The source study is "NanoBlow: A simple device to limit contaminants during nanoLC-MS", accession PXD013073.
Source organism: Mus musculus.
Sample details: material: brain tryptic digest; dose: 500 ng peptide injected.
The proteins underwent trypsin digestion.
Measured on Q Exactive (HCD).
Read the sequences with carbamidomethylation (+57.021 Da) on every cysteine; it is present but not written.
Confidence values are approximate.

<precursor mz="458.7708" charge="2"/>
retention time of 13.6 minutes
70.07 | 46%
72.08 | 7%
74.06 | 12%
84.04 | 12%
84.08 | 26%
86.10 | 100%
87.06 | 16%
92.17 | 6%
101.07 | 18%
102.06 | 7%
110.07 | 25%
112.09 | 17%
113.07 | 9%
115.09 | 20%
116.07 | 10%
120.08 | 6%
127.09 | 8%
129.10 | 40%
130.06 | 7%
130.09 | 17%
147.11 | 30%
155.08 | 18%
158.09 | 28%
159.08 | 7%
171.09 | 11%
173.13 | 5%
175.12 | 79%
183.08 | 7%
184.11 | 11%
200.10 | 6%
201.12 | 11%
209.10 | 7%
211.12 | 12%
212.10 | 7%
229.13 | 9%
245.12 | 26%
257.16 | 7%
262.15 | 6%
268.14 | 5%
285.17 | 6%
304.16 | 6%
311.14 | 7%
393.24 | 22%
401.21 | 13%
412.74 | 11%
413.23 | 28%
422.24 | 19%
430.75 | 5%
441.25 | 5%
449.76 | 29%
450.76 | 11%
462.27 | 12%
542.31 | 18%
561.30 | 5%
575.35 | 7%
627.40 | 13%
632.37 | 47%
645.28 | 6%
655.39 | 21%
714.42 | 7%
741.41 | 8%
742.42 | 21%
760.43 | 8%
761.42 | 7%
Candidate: LGNRTLSR (prob. 80%)
Precursor neutral mass: 915.527 Da
Labelled peaks: 86.10 immonium L/I, 175.12 y1, 449.76 prec-H2O++, 158.09 y1-NH3, 245.12 y2-NH3, 655.39 b6, 742.42 b7, 542.31 b5, 112.09 immonium R-NH3, 87.06 immonium N, 627.40 a6, 74.06 immonium T, 714.42 a7, 257.16 a3, 262.15 y2, 441.25 b4